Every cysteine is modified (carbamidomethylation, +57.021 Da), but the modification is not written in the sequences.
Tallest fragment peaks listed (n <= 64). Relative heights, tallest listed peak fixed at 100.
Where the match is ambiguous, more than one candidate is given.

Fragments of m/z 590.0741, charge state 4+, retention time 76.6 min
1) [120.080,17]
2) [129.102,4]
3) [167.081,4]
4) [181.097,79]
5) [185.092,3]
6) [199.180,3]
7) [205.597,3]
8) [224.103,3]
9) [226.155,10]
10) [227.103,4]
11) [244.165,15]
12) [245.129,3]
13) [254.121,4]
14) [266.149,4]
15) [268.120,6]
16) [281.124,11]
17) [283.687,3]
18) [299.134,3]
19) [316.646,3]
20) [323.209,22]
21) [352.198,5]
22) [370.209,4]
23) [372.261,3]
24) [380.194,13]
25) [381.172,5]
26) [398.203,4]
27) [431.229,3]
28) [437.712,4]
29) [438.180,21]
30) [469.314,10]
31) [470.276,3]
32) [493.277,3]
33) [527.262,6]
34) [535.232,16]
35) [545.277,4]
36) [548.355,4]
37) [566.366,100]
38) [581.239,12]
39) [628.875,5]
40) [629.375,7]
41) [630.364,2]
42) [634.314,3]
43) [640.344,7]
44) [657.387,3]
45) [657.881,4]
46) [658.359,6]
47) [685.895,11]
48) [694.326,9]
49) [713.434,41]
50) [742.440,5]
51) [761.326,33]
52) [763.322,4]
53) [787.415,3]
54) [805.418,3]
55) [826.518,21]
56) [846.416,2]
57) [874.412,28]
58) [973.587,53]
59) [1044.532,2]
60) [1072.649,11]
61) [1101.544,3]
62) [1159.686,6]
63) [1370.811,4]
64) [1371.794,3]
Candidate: HTMVIEYIGTIIRNEVANRK (60%)
Precursor neutral mass: 2356.267 Da
Peak identities: b7 = 874.412; y12^2 = 685.895; y13^2 = 742.440; y12 = 1370.811; b7^2 = 437.712; y1-18 = 129.102; y11^2 = 657.387; b9 = 1044.532; y16^3 = 630.364; a7 = 846.416

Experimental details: The sample was sourced from Rattus norvegicus. Proteins were proteolysed with trypsin. Spectra were recorded on Orbitrap Exploris 480 using HCD fragmentation.